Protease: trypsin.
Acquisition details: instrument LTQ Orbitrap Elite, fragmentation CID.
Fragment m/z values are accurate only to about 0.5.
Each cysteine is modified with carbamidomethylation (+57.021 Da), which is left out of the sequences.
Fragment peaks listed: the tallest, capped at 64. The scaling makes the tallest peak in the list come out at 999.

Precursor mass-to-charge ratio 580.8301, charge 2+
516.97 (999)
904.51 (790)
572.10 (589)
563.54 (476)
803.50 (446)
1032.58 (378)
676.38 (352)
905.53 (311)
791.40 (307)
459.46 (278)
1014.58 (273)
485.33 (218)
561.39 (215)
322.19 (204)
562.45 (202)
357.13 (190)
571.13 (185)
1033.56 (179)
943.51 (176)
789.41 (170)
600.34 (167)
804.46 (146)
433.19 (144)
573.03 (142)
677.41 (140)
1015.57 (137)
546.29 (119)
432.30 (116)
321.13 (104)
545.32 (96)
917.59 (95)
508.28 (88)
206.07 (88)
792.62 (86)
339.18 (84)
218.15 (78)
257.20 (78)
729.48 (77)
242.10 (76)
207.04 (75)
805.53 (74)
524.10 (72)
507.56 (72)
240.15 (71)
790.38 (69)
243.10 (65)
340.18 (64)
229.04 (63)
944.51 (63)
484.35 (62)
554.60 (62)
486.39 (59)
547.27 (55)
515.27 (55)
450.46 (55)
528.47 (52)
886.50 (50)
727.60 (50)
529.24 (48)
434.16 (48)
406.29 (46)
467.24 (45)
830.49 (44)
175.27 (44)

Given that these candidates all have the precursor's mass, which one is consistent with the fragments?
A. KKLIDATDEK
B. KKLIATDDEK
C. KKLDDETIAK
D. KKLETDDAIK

KKLDDETIAK (C). Number of matched b and y ions: 9 for A, 9 for B, 16 for C and 10 for D.

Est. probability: 0.99
Peak annotations: {"y2": 218.15, "y4": 432.30, "y5": 561.39, "y6": 676.38, "y7": 791.40, "y8": 904.51, "y9": 1032.58, "y9++": 516.97, "b2": 257.20, "b4": 485.33, "b5": 600.34, "b6": 729.48, "b7": 830.49, "b8": 943.51, "b9": 1014.58, "y8-H2O": 886.50, "b2-NH3": 240.15, "b4-H2O": 467.24, "parent-H2O++": 572.10, "b4 isotope": 486.39, "y6 isotope": 677.41, "y8 isotope": 905.53, "b8 isotope": 944.51, "y9 isotope": 1033.56}